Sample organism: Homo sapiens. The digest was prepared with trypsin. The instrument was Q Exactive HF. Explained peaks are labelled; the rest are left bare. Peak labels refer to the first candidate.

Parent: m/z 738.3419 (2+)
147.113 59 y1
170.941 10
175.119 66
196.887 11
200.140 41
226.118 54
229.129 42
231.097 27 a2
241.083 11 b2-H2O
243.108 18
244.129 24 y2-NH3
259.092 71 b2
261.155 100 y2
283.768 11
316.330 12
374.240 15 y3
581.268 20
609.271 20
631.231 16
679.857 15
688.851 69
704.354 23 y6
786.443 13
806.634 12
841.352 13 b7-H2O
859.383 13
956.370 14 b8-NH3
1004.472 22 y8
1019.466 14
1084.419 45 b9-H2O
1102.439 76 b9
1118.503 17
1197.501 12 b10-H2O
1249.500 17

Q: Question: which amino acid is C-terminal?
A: K, lysine.

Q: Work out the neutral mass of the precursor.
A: Using (m/z − 1.00728) × 2, the mass is 1474.669 Da.

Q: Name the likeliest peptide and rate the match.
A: EEVNHYSNEINK, very strong

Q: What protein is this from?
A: DNA-directed RNA polymerase I subunit RPA1 (POLR1A, O95602), residues 867 to 878.

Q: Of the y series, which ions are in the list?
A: y1, y2, y3, y6 and y8.